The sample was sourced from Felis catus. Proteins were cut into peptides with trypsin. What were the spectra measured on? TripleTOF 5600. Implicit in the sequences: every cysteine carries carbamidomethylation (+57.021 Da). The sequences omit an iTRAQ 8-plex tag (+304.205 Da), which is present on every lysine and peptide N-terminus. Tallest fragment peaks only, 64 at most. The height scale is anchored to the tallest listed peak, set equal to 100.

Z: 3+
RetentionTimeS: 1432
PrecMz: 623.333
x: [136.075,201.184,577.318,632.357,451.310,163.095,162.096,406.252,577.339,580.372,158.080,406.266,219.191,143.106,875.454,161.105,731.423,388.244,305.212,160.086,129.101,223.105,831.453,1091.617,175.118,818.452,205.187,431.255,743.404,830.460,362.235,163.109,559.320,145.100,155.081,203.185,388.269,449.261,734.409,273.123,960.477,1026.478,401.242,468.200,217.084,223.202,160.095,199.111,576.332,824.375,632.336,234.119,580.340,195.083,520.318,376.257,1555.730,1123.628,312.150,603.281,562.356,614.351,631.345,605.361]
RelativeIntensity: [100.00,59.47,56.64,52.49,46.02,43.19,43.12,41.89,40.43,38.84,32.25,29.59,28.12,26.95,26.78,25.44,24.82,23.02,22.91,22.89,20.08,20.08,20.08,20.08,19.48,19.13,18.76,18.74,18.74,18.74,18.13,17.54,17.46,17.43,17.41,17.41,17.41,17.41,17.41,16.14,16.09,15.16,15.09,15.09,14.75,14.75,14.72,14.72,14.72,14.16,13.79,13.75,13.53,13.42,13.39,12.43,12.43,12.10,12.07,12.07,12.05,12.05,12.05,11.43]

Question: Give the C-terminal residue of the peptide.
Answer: Lysine, i.e. K.

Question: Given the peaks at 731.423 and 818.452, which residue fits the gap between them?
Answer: Difference 87.029, in line with serine (S) (residue mass 87.032).

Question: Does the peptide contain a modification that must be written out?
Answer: No, none.

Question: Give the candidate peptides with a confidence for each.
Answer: TPEVSGYSYEK [99%]

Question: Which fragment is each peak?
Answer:
mz,ion
136.075,imm Y
305.212,whole tag
406.266,b1
451.310,y1
562.356,y2-H2O
580.372,y2
614.351,b3-H2O
632.357,b3
731.423,b4
818.452,b5
830.460,y4